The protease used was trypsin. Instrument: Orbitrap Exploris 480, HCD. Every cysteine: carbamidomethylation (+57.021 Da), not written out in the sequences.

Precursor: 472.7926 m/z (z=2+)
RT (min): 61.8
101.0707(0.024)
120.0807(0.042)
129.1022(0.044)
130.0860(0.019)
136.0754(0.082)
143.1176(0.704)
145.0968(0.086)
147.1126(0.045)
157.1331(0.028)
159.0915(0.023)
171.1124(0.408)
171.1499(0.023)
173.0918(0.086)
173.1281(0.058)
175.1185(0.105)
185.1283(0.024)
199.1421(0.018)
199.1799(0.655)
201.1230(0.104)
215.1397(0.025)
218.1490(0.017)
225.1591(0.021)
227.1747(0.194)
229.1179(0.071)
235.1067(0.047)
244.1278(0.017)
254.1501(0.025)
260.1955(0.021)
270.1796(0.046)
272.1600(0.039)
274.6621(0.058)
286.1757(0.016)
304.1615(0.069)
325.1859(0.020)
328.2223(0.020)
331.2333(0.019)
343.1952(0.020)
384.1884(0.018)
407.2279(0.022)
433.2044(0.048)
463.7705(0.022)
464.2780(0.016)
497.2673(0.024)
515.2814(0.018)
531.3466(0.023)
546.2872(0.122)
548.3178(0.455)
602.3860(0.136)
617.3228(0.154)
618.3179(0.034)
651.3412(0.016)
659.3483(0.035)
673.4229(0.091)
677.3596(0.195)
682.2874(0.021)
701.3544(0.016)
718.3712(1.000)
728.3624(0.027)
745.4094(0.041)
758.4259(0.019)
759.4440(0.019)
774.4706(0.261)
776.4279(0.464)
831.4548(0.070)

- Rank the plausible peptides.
  AVTAASLAIK - very strong

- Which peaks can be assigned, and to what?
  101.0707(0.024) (unknown)
120.0807(0.042) (unknown)
129.1022(0.044) (y1-H2O)
130.0860(0.019) (y1-NH3)
136.0754(0.082) (unknown)
143.1176(0.704) (a2)
145.0968(0.086) (unknown)
147.1126(0.045) (y1)
157.1331(0.028) (unknown)
159.0915(0.023) (unknown)
171.1124(0.408) (b2)
171.1499(0.023) (unknown)
173.0918(0.086) (unknown)
173.1281(0.058) (unknown)
175.1185(0.105) (unknown)
185.1283(0.024) (unknown)
199.1421(0.018) (unknown)
199.1799(0.655) (unknown)
201.1230(0.104) (unknown)
215.1397(0.025) (unknown)
218.1490(0.017) (unknown)
225.1591(0.021) (unknown)
227.1747(0.194) (unknown)
229.1179(0.071) (unknown)
235.1067(0.047) (unknown)
244.1278(0.017) (internal TAA)
254.1501(0.025) (b3-H2O)
260.1955(0.021) (y2)
270.1796(0.046) (unknown)
272.1600(0.039) (b3)
274.6621(0.058) (unknown)
286.1757(0.016) (unknown)
304.1615(0.069) (unknown)
325.1859(0.020) (b4-H2O)
328.2223(0.020) (unknown)
331.2333(0.019) (y3)
343.1952(0.020) (b4)
384.1884(0.018) (unknown)
407.2279(0.022) (unknown)
433.2044(0.048) (unknown)
463.7705(0.022) (unknown)
464.2780(0.016) (p-NH3²⁺)
497.2673(0.024) (unknown)
515.2814(0.018) (unknown)
531.3466(0.023) (y5)
546.2872(0.122) (unknown)
548.3178(0.455) (unknown)
602.3860(0.136) (y6)
617.3228(0.154) (unknown)
618.3179(0.034) (unknown)
651.3412(0.016) (unknown)
659.3483(0.035) (unknown)
673.4229(0.091) (y7)
677.3596(0.195) (unknown)
682.2874(0.021) (unknown)
701.3544(0.016) (unknown)
718.3712(1.000) (unknown)
728.3624(0.027) (unknown)
745.4094(0.041) (unknown)
758.4259(0.019) (unknown)
759.4440(0.019) (unknown)
774.4706(0.261) (y8)
776.4279(0.464) (unknown)
831.4548(0.070) (unknown)
Probable second peptide in the scan: LITALEER/2 at m/z 472.77, with y1 at 175.1185 | b2 at 227.1747 | y2 at 304.1615 | b3 at 328.2223 | y3 at 433.2044 | y4 at 546.2872 | y5 at 617.3228 | y6 at 718.3712 | y7 at 831.4548